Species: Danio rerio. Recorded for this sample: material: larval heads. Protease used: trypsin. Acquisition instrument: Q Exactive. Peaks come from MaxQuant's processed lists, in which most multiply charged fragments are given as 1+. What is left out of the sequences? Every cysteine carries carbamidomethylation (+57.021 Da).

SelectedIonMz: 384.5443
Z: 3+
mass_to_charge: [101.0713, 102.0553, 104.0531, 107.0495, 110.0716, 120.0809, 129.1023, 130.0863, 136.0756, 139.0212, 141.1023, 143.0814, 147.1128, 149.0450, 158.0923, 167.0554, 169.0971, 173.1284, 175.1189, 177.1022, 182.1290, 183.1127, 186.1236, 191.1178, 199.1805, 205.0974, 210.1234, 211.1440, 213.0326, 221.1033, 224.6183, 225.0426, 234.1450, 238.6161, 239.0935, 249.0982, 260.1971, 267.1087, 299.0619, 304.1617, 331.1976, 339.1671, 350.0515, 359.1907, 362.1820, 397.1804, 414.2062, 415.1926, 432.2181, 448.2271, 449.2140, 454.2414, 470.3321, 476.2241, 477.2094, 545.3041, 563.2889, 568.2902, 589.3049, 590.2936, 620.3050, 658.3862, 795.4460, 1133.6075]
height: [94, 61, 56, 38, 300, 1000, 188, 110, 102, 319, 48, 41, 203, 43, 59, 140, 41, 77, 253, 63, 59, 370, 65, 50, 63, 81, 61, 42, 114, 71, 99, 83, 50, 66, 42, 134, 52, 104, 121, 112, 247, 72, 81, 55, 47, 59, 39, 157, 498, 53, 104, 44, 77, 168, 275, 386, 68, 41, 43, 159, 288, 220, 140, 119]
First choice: QVEHLIQER (0.99)
Mods: none | Precursor error: +1.4 ppm | Intensity explained: 37% | Bonds covered: 6 of 8 | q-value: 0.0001 | Source protein: Creatine kinase S-type, mitochondrial (ckmt2a, A0A2R9YJH5) | Location: 292-300 | Organism: Danio rerio | Observed mass: 1150.611 Da | Order not fixed by the main ion series: Q1-E3
Fragment matches: a1 at 101.0713, imm E at 102.0553, imm H at 110.0716, y1-NH3 at 158.0923, y1 at 175.1189, b2-H2O at 210.1234, b4-H2O 2+ at 238.6161, y2 at 304.1617, b3-H2O at 339.1671, y3-H2O at 414.2062, y3-NH3 at 415.1926, y3 at 432.2181, b4-H2O at 476.2241, b4-NH3 at 477.2094, y4 at 545.3041, b5-H2O at 589.3049, b5-NH3 at 590.2936, y5 at 658.3862, y6 at 795.4460